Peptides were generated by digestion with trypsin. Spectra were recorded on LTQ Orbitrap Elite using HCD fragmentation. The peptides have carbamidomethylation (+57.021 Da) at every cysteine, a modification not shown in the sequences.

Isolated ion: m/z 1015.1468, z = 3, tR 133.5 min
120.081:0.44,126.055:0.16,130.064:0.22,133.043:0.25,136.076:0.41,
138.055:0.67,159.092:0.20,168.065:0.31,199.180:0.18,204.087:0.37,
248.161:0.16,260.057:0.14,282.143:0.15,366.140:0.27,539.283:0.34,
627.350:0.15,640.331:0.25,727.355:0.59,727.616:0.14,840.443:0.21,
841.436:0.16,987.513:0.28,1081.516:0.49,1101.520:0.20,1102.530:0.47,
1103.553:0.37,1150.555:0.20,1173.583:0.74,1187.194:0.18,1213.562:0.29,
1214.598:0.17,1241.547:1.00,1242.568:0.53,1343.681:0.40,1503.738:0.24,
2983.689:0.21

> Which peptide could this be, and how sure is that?
1. ILDERFGSYCPTTCGIADFLSTYQTK | very strong, 99%

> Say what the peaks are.
- 248.16: y2
- 539.28: y4
- 640.33: y5
- 727.36: y6
- 840.44: y7
- 987.51: y8
- 1102.53: y9
- 1173.58: y10
- 1343.68: y12
- 1503.74: y13
- 627.35: b5
- 1081.52: b9
- 1241.55: b10
- 199.18: a2
- 1213.56: a10
- 120.08: immonium F
- 133.04: immonium C(cam)
- 136.08: immonium Y

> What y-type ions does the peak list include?
y2, y4, y5, y6, y7, y8, y9, y10, y12 and y13.